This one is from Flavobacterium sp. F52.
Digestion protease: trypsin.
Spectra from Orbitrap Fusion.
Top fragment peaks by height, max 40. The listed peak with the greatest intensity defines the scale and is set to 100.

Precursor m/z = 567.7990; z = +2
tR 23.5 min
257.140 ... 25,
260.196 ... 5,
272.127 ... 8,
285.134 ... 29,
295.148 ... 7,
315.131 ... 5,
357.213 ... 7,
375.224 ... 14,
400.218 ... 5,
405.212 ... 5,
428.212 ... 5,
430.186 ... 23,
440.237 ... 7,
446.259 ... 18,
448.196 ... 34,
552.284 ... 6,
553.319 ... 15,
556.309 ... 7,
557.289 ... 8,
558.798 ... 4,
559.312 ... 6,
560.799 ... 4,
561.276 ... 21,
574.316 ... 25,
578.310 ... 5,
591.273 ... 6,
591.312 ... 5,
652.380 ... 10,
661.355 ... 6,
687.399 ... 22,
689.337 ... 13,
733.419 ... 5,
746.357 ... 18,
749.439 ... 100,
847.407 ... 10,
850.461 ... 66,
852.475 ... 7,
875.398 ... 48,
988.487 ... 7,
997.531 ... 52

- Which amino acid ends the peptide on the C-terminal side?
  It is lysine (K).

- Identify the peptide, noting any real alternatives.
  HFYIQGELK
Match probability: 99%
Not ruled out: n/a

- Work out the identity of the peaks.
  m/z 260.20: y2
m/z 446.26: y4
m/z 574.32: y5
m/z 687.40: y6
m/z 850.46: y7
m/z 997.53: y8
m/z 285.13: b2
m/z 448.20: b3
m/z 561.28: b4
m/z 689.34: b5
m/z 746.36: b6
m/z 875.40: b7
m/z 988.49: b8
m/z 556.31: y5-H2O
m/z 557.29: y5-NH3
m/z 430.19: b3-H2O
m/z 257.14: a2
m/z 847.41: a7
m/z 558.80: precursor-H2O^2
m/z 315.13: int QGE
m/z 405.21: int YIQ
m/z 428.21: int IQGE